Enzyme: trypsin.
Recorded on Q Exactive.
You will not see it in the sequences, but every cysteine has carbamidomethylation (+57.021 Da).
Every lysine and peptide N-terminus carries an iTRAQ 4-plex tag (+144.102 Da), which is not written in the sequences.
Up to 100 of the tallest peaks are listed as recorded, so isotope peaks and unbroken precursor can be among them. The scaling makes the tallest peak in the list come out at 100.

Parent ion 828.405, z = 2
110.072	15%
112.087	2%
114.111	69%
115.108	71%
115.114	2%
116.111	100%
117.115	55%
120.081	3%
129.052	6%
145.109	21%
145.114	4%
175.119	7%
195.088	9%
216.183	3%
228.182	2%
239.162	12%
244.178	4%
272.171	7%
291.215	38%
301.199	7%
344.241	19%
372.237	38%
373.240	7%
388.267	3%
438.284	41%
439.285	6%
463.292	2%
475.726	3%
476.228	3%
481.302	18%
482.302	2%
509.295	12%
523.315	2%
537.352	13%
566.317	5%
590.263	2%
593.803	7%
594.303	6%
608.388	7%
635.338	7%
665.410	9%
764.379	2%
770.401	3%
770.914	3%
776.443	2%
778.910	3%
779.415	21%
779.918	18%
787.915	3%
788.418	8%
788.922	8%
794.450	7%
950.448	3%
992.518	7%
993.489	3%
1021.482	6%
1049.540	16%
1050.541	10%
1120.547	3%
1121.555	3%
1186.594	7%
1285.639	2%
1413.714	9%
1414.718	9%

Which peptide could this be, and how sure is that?
VGAHGS(+79.97)EEGAVFK - 99%

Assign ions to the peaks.
mz,ion
110.072,immonium H
114.111,reporter
115.108,reporter
115.114,reporter
116.111,reporter
117.115,reporter
120.081,immonium F
145.109,tag ion
195.088,int(HG)
216.183,a1+
244.178,b1+
291.215,y1+
301.199,b2+
344.241,a3+
372.237,b3+
373.240,b3+ iso1
438.284,y2+
439.285,y2+ iso1
475.726,b9-H3PO4++
476.228,b9-H3PO4++ iso1
481.302,a4+
482.302,a4+ iso1
509.295,b4+
537.352,y3+
566.317,b5+
593.803,y10-H3PO4++
594.303,y10-H3PO4++ iso1
608.388,y4+
635.338,b6-H3PO4+
665.410,y5+
764.379,b7-H3PO4+
776.443,y6-H2O+
779.415,precursor-H3PO4++
779.918,precursor-H3PO4++ iso1
794.450,y6+
950.448,b9-H3PO4+
992.518,y8-H3PO4+
1021.482,b10-H3PO4+
1049.540,y9-H3PO4+
1050.541,y9-H3PO4+ iso1
1120.547,b11-H3PO4+
1121.555,b11-H3PO4+ iso1
1186.594,y10-H3PO4+

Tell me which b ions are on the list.
b1, b2, b3, b4 and b5.

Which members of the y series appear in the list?
y1, y2, y3, y4, y5 and y6.